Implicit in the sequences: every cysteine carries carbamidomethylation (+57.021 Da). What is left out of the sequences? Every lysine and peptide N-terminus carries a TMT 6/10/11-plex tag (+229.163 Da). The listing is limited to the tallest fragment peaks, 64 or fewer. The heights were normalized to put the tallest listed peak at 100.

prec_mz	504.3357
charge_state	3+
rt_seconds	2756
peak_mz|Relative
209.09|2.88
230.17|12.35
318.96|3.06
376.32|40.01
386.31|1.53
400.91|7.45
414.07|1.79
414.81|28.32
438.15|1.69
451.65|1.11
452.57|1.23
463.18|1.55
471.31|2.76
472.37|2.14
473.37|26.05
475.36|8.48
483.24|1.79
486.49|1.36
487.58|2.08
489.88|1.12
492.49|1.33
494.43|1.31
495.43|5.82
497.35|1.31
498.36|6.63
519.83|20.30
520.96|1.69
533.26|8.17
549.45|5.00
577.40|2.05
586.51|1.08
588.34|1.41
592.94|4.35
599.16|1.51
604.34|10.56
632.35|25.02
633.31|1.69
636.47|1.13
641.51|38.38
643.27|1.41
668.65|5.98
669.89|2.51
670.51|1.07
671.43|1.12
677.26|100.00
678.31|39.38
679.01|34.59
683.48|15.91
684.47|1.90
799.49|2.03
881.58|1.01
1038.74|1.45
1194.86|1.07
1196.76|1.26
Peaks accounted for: 376.32 -> y1 | 473.37 -> y2 | 683.48 -> y4 | 549.45 -> y6++ | 592.94 -> y7++ | 471.31 -> b3 | 414.81 -> b4++ | 519.83 -> b6++ | 498.36 -> parent-H2O+++ | 684.47 -> y4 M+1
Best hit: PSGKPLPK, confident
Molecular formula: C62[13C]12H126N13[15N]3O16
Theoretical neutral mass: 1509.9851 Da
Explained intensity: 30%
Neutral mass: 1509.985 Da

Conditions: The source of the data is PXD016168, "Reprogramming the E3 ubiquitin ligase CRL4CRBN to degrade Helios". This one is from Homo sapiens. Experimental condition: run type: fraction series; strain: Jurkat; material: cells; health: T-cell acute lymphoblastic leukemia cell line; time: 4 hours; tmt channels: vehicle (DMSO) x3, ALV1 1 µM, ALV2 1 µM; fraction: 14. The protease here was trypsin. Data were collected with CID fragmentation on Orbitrap Fusion Lumos. Expect fragment mass errors of up to 0.5 m/z.